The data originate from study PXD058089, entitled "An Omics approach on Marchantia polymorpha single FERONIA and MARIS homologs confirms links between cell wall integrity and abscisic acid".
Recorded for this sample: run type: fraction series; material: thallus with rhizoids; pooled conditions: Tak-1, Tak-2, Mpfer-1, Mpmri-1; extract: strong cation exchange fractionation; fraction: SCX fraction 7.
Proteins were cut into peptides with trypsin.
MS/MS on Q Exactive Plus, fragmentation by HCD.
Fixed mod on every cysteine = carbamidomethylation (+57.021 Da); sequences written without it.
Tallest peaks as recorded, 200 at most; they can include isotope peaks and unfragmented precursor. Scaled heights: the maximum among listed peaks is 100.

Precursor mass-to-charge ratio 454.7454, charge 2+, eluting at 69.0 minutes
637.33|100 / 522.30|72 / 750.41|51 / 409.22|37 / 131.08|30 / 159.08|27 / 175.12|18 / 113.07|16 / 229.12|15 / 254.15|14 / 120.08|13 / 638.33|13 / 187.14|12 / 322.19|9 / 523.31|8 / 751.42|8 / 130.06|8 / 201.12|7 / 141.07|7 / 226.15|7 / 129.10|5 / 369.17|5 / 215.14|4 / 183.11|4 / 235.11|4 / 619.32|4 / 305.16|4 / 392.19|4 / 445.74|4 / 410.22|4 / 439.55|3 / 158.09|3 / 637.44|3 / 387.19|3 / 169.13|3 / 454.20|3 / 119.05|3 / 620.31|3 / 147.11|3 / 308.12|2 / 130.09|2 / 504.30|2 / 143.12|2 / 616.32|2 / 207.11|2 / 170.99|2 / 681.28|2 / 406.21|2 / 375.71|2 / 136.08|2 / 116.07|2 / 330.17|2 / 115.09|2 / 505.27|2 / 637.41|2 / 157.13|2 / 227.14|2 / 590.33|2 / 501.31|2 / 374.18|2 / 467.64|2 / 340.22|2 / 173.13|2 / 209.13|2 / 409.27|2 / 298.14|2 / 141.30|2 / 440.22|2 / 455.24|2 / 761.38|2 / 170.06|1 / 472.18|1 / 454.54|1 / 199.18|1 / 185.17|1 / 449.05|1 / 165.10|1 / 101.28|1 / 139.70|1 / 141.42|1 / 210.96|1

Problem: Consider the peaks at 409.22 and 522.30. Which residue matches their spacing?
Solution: Observed difference: 113.08. Matching residue: leucine or isoleucine (L/I). Residue mass: 113.08.

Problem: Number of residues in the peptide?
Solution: Residues: 8.

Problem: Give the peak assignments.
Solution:
637.33 → y5
522.30 → y4
750.41 → y6
409.22 → y3
131.08 → a2
159.08 → b2
175.12 → y1
229.12 → internal LD
254.15 → b3-H2O
120.08 → immonium F
638.33 → y5 isotope
187.14 → internal TL-CO
322.19 → y2
523.31 → y4 isotope
751.42 → y6 isotope
201.12 → internal LS
141.07 → b2-H2O
369.17 → b4-H2O
215.14 → internal TL
183.11 → internal LS-H2O
235.11 → internal SF
619.32 → y5-H2O
305.16 → y2-NH3
392.19 → y3-NH3
445.74 → precursor-H2O++
410.22 → y3 isotope
158.09 → y1-NH3
387.19 → b4
620.31 → y5-NH3
207.11 → internal SF-CO
375.71 → y6++
330.17 → internal TLD
505.27 → y4-NH3
173.13 → internal LS-CO

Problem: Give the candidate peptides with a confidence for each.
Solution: GTLDLSFR
Confidence: 99%

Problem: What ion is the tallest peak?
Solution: Peak m/z 637.33 -> y5: the last 5 residues (DLSFR), charge 1+.

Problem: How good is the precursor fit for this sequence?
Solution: Theoretical m/z = 454.7454, thus error = -0.1 ppm.

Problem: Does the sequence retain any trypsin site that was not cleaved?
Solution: None were missed.

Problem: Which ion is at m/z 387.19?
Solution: m/z 387.19 is identified as b4, representing the first 4 residues (GTLD), charge 1+.